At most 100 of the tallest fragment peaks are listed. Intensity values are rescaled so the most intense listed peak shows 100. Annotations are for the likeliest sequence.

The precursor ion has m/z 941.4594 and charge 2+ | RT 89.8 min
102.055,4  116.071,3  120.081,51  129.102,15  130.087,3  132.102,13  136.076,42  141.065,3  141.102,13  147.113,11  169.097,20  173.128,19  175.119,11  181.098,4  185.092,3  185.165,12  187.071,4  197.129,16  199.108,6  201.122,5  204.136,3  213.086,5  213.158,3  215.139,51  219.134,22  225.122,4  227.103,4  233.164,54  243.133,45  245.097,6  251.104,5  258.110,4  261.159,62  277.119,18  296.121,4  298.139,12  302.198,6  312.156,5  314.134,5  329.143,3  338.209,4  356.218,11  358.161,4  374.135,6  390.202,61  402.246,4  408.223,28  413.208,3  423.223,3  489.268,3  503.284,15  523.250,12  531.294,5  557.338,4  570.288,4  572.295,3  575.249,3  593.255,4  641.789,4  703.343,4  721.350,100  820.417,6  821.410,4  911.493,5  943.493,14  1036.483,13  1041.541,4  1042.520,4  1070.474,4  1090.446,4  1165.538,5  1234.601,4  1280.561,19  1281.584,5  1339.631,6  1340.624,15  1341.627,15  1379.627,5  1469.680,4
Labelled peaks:
y1 +K	147.113
y2 +G	204.136
y4 +FG	408.223
y5 +D	523.250
y7 +PT	721.350
y8 +V	820.417
y10 +SE	1036.483
y11 +E	1165.538
y12 +D	1280.561
y13 +V	1379.627
b2 +LF	261.159
b3 +E	390.202
b4 +L	503.284
y1-H2O	129.102
y1-NH3	130.087
y7-H2O	703.343
a2	233.164
int. PT-H2O	181.098
int. LV-CO	185.165
int. VP	197.129
int. PT	199.108
int. LV	213.158
int. EL-CO	215.139
int. EL-H2O	225.122
int. EL	243.133
int. FE	277.119
int. PTD-H2O	296.121
int. PTD	314.134
int. FELV	489.268
int. PTDFGG	575.249
E immonium	102.055
F immonium	120.081
Proposed sequence: LFELVDESEVPTDFGGK
Match confidence: firm, 99%
Modifications: none; Elemental formula: C85H128N18O30; Calculated monoisotopic mass: 1880.9044 Da; Mass error: -0.1 ppm; Explained intensity: 65%; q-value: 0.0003; From protein: CRAL-TRIO domain-containing protein (PHATRDRAFT_46157, B7G089); Protein positions: 403-419; Species: Phaeodactylum tricornutum; Neutral mass: 1880.904 Da

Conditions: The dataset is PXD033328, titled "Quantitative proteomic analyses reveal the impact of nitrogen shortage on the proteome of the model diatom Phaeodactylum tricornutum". Source species: Phaeodactylum tricornutum. Enzymatic digestion was performed using trypsin. Instrument = Q Exactive HF; fragmentation = HCD.